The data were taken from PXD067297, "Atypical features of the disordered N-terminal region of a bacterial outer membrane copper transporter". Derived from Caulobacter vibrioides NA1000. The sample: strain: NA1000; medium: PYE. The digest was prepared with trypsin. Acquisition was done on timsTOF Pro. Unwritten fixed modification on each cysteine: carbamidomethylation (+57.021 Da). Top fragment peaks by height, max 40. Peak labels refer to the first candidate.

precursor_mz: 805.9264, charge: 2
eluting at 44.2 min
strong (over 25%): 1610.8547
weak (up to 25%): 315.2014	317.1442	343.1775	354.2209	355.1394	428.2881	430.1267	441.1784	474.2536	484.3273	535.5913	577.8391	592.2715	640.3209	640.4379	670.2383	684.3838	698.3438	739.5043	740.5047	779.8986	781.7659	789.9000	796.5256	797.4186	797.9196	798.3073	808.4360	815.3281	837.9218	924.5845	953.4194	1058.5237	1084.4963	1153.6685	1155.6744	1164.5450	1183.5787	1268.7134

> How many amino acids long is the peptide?
The peptide is 15 residues long.

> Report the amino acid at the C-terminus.
It is lysine (K).

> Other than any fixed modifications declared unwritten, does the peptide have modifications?
No, none.

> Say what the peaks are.
y3 +APK at 315.2014, y4 +L at 428.2881, y6 +LV at 640.4379, y7 +V at 739.5043, y8 +G at 796.5256, y9 +Q at 924.5845, y11 +ND at 1153.6685, y13²⁺ +VD at 684.3838, b3 +WGV at 343.1775, b7 at 815.3281, b10 +GVL at 1084.4963, b11 +V at 1183.5787, b6-NH3 at 670.2383, b7-NH3 at 798.3073, b9-H2O at 953.4194, prec-NH3²⁺ at 797.4186, prec at 1610.8547, prec-NH3²⁺ iso1 at 797.9196

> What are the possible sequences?
WGVDNDQGVLVLAPK
How sure: 0.99

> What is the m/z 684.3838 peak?
m/z 684.3838, ion y13²⁺, the last 13 residues (VDNDQGVLVLAPK), charge 2+.

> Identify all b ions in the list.
b3, b7, b10 and b11.

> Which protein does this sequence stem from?
FkbM methyltransferase family protein (CCNA_01165, A0A0H3C7G3), residues 352 to 366.